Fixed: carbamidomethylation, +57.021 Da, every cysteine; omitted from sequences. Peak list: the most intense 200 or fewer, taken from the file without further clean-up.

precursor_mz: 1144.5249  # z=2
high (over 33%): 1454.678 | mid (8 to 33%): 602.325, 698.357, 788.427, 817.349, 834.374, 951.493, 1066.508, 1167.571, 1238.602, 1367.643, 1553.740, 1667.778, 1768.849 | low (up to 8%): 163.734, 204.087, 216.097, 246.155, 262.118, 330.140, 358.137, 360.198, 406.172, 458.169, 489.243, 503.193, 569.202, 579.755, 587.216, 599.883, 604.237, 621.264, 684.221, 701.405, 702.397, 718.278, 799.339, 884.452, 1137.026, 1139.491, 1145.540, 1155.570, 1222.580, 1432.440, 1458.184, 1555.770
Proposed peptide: SGFNNTNVSEATDYSVLENAR, 99%
Mass error: -0.0 ppm
Order not fixed by the main ion series: S1-N4, A20-R21
Identified fragments: 246.155 y2, 360.198 y3, 489.243 y4, 602.325 y5, 701.405 y6, 788.427 y7, 951.493 y8, 1066.508 y9, 1167.571 y10, 1238.602 y11, 1367.643 y12, 1454.678 y13, 1553.740 y14, 1667.778 y15, 1768.849 y16, 406.172 b4, 621.264 b6, 834.374 b8, 503.193 b5-NH3, 604.237 b6-NH3, 718.278 b7-NH3, 817.349 b8-NH3, 216.097 int NT, 262.118 int FN, 330.140 int NNT

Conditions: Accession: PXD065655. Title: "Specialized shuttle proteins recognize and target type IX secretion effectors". Sample species: Flavobacterium johnsoniae. Conditions of this sample: strain: CJ1827 (streptomycin-resistant derivative of ATCC 17061); material: cell lysate; medium: Casitone Yeast Extract (CYE); extract: anti-GFP co-immunoprecipitation after DSSO cross-linking. Peptides were generated by digestion with trypsin. Instrument | Q Exactive Plus. The software merged each recognised isotope cluster into one peak at charge 1.